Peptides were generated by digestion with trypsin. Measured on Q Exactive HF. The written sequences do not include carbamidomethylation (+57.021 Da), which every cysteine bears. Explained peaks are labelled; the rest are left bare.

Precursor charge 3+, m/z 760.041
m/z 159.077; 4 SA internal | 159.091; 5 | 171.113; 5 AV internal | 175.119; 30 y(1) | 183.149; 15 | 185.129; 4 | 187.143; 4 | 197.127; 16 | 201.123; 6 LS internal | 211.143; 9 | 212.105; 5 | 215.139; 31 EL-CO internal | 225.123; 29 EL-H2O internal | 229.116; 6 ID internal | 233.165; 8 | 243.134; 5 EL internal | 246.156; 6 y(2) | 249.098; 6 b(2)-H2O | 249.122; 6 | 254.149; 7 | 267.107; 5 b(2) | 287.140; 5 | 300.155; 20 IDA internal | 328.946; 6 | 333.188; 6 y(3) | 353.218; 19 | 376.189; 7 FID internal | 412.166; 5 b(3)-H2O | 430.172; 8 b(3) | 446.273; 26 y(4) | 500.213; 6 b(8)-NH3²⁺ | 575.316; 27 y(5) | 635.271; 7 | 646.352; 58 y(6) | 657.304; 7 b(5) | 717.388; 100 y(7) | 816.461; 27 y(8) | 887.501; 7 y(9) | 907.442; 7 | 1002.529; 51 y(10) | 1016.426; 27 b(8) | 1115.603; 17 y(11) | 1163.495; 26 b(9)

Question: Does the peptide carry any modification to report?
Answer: None to report.

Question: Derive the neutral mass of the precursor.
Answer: In daltons, 2277.101, from (m/z − 1.00728) × 3.

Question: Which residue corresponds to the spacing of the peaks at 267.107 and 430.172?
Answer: Spacing 163.065 -> tyrosine (Y), residue mass 163.063.

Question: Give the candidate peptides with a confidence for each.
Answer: EHYLNTEEFIDAVAAELSAR (confident)

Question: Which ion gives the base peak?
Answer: Peak m/z 717.388 -> y(7): the last 7 residues (AAELSAR), charge 1+.

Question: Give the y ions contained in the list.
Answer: y1, y2, y3, y4, y5, y6, y7, y8, y9, y10 and y11.

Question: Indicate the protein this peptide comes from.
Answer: Isocitrate dehydrogenase [NADP] (IDH1, Q06197), residues 391 to 410.